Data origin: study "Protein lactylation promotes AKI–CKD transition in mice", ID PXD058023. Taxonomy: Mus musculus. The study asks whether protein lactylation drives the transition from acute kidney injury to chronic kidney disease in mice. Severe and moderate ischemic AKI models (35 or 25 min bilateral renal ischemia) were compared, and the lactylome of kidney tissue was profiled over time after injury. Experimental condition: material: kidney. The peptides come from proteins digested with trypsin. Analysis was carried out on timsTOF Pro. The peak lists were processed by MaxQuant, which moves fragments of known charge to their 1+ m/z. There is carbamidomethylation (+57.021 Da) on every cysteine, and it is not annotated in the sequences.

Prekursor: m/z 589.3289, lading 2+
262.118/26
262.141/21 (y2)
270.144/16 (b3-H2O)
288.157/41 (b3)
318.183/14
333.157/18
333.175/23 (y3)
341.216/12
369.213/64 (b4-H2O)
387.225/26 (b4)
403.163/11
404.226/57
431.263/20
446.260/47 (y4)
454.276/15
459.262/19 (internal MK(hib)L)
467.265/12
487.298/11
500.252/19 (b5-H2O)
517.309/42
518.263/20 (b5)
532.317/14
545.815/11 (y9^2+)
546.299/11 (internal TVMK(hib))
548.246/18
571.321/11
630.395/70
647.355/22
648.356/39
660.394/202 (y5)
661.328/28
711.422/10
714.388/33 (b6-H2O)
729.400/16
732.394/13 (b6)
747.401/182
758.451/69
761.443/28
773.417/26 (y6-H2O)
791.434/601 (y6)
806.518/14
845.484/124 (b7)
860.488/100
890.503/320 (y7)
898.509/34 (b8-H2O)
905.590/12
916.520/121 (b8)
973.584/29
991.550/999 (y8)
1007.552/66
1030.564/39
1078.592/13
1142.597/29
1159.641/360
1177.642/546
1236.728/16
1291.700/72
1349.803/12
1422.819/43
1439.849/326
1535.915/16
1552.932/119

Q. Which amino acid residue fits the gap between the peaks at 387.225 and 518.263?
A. Spacing 131.038 -> methionine (M), residue mass 131.040.

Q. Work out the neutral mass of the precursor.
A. M = (m/z − 1.00728) × 2 = 1176.643 Da.

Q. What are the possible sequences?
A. SVTVMK(hib)LADK
Certainty: 90%

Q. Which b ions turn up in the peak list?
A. b3, b4, b5, b6, b7 and b8.

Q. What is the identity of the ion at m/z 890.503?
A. Identity of m/z 890.503: y7 - the last 7 residues (VMKLADK), charge 1+.

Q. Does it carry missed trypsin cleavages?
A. None were missed.

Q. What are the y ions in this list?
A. y2, y3, y4, y5, y6, y7, y8 and y9.